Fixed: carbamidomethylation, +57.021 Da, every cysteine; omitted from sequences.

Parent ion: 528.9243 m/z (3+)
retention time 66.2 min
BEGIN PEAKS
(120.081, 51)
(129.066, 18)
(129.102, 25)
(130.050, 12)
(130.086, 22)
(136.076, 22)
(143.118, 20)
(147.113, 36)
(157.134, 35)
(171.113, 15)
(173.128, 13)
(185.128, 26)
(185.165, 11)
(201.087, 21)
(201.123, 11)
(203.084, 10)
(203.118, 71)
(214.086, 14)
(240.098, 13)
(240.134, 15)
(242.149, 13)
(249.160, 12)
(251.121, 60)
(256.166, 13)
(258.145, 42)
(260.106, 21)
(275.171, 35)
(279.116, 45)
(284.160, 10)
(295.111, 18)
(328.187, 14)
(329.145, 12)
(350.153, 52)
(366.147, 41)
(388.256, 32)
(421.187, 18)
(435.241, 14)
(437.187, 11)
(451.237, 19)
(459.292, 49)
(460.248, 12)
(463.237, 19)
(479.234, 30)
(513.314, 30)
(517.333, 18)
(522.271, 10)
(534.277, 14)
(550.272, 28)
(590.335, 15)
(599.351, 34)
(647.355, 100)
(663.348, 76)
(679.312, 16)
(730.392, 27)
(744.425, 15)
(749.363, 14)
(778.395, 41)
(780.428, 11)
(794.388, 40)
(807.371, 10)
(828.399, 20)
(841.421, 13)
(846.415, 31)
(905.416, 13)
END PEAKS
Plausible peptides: {"FM[+15.9949]AIAEQMGMALQK": 0.75, "FMAIAEQM[+15.9949]GMALQK": 0.20}
The fragments leave the site open.
Source protein: 5-oxoprolinase (SMACR_03136, A0A8S8ZXX1); Protein positions: 787-800; Taxon: Sordaria macrospora
Peak assignments (top candidate): 147.113 = y1, 275.171 = y2, 388.256 = y3, 459.292 = y4, 590.335 = y5, 647.355 = y6, 778.395 = y7, 295.111 = b2, 366.147 = b3, 479.234 = b4, 550.272 = b5, 679.312 = b6, 807.371 = b7, 129.102 = y1-H2O, 130.086 = y1-NH3, 258.145 = y2-NH3, 451.237 = a4, 522.271 = a5, 256.166 = internal AIA, 260.106 = internal GMA, 329.145 = internal AEQ, 120.081 = imm(F)

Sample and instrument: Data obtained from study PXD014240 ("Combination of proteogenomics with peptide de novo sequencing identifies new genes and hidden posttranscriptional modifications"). organism=Sordaria macrospora. Recorded for this sample: strain: R19027 (wild type); genotype: wild type; genome: PRJNA391581; material: mycelium; time: 7 days; medium: BMM liquid medium; method: trypsin digestion, pH 8. Proteins were subjected to digestion with trypsin.